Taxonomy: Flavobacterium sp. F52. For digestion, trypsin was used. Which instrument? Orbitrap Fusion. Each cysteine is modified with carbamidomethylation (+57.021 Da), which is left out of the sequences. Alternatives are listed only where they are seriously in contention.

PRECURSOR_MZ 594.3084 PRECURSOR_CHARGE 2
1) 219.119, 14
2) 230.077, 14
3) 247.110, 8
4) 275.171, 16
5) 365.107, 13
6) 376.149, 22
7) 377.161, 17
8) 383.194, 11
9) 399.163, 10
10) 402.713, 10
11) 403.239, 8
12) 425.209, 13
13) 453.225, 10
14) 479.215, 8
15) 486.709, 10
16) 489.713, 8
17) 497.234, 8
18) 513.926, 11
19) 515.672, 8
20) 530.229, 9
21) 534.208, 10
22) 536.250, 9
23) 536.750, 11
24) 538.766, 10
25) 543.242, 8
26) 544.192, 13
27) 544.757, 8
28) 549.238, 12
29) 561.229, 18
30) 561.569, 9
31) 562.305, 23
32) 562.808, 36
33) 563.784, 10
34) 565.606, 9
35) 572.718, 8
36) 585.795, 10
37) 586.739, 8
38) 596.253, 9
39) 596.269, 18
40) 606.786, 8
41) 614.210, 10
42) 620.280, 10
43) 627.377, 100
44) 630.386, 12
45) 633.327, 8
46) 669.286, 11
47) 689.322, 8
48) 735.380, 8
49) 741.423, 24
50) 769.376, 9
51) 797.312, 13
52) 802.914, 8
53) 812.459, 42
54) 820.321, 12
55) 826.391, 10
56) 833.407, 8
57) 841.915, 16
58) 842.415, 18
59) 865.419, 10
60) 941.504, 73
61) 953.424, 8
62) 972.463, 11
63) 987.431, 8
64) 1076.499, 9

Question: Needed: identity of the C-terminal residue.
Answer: Lysine, i.e. K.

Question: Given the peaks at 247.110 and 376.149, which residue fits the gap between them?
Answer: Gap of 129.039 observed, consistent with residue mass 129.043 for glutamate (E).

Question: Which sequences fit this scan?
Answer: M(+15.99)VEANPALAQK
ID confidence: 0.99

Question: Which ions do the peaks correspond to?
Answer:
219.119: a2
247.110: b2
275.171: y2
376.149: b3
383.194: b4-CH4SO
497.234: b5-CH4SO
561.229: b5
562.305: p-CH4SO++
585.795: p-NH3++
627.377: y6
741.423: y7
812.459: y8
842.415: b8
941.504: y9

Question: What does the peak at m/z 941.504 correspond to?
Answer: m/z 941.504 is assigned as y9, that is, the last 9 residues (EANPALAQK), charge 1+.